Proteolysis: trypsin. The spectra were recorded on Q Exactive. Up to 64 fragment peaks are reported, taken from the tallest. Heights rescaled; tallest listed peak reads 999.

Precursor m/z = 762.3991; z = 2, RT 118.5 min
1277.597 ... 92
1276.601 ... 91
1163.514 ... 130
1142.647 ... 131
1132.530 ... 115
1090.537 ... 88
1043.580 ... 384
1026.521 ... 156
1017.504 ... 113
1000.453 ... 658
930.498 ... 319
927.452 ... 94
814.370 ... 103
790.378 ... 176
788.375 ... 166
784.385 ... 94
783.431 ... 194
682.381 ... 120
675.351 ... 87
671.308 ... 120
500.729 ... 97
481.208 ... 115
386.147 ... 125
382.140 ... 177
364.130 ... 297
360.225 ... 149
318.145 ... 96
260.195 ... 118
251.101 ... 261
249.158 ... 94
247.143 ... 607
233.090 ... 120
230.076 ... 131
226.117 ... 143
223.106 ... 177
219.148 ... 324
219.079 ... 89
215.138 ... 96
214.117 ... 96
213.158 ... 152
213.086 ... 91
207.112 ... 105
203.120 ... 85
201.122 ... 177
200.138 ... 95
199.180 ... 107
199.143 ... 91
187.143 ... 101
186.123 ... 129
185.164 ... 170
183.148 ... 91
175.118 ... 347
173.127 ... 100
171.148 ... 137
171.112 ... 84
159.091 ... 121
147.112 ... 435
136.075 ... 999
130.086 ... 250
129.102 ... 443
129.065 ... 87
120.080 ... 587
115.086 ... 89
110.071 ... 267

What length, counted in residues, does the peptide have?
It contains 13 residues.

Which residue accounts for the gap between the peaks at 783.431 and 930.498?
The two peaks differ by 147.067; this matches phenylalanine (F), residue mass 147.068.

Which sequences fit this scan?
YSMVLFTHGDLLK (0.99)

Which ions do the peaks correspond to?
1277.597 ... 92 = n/a
1276.601 ... 91 = n/a
1163.514 ... 130 = n/a
1142.647 ... 131 = y10
1132.530 ... 115 = n/a
1090.537 ... 88 = n/a
1043.580 ... 384 = y9
1026.521 ... 156 = n/a
1017.504 ... 113 = n/a
1000.453 ... 658 = n/a
930.498 ... 319 = y8
927.452 ... 94 = n/a
814.370 ... 103 = n/a
790.378 ... 176 = n/a
788.375 ... 166 = n/a
784.385 ... 94 = n/a
783.431 ... 194 = y7
682.381 ... 120 = y6
675.351 ... 87 = n/a
671.308 ... 120 = n/a
500.729 ... 97 = n/a
481.208 ... 115 = b4
386.147 ... 125 = n/a
382.140 ... 177 = b3
364.130 ... 297 = b3-H2O
360.225 ... 149 = internal VLF
318.145 ... 96 = internal SMV
260.195 ... 118 = y2
251.101 ... 261 = b2
249.158 ... 94 = n/a
247.143 ... 607 = n/a
233.090 ... 120 = b2-H2O
230.076 ... 131 = n/a
226.117 ... 143 = n/a
223.106 ... 177 = a2
219.148 ... 324 = n/a
219.079 ... 89 = internal SM
215.138 ... 96 = n/a
214.117 ... 96 = n/a
213.158 ... 152 = internal VL
213.086 ... 91 = n/a
207.112 ... 105 = n/a
203.120 ... 85 = n/a
201.122 ... 177 = n/a
200.138 ... 95 = n/a
199.180 ... 107 = n/a
199.143 ... 91 = n/a
187.143 ... 101 = n/a
186.123 ... 129 = n/a
185.164 ... 170 = internal VL-CO
183.148 ... 91 = n/a
175.118 ... 347 = n/a
173.127 ... 100 = n/a
171.148 ... 137 = n/a
171.112 ... 84 = n/a
159.091 ... 121 = n/a
147.112 ... 435 = y1
136.075 ... 999 = Y immonium
130.086 ... 250 = y1-NH3
129.102 ... 443 = y1-H2O
129.065 ... 87 = n/a
120.080 ... 587 = F immonium
115.086 ... 89 = n/a
110.071 ... 267 = H immonium

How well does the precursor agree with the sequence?
Error in ppm: -1.1 (calculated m/z 762.4000).

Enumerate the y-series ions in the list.
y1, y2, y6, y7, y8, y9 and y10.